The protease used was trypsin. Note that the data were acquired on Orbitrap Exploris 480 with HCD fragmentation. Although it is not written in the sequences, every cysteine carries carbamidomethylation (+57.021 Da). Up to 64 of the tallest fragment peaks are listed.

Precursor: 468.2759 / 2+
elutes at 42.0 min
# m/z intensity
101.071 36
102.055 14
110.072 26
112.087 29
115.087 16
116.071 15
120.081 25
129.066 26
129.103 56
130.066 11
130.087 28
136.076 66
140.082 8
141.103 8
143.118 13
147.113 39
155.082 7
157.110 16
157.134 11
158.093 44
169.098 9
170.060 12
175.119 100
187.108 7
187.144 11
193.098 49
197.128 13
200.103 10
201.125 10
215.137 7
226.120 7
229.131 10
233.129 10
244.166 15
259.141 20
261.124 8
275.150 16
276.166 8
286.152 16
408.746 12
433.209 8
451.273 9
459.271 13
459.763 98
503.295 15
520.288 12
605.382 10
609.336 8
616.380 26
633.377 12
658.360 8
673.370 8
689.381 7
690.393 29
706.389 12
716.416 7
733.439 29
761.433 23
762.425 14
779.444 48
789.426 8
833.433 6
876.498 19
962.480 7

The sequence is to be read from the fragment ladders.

Neutral mass 934.537 Da (precursor m/z 468.2759, 2+).

y series, reading in from the C-terminus, initial value water plus a proton (19.018):
y1 175.119: +156.101 = R
y? 503.295: +328.176 = residues left unassigned
y? 616.380: +113.085 = L/I
y? 779.444: +163.064 = Y
From the end of the y ladder to the whole peptide (MH+): 156.10 = R

b-ion ladder, read starting at the N-terminus, from a single proton (1.007):
b? 520.288: +519.281 = residues left unassigned
b? 633.377: +113.089 = L/I
b? 690.393: +57.016 = G
b? 761.433: +71.040 = A
Last b -> MH+ - H2O (whole peptide): 156.10 = R

Given the precursor mass, the b ion at 520.288 and the y ion at 503.295 break bonds that are 87.03 apart: S

Matched to RYLSLGAR, 934.535 Da calc. The ladders do not distinguish L from I.

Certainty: confident
Peak assignments: 175.119: y1 +R, 503.295: y5, 616.380: y6 +L, 779.444: y7 +Y, 520.288: b4, 633.377: b5 +L, 690.393: b6 +G, 761.433: b7 +A, 157.110: y1-H2O, 158.093: y1-NH3, 229.131: y2-NH3, 286.152: y3-NH3, 673.370: b6-NH3, 605.382: a5, 733.439: a7, 459.271: prec-H2O++, 459.763: prec-NH3++, 101.071: internal GA-CO, 129.066: internal GA, 201.125: internal LS, 112.087: imm(R-NH3), 136.076: imm(Y)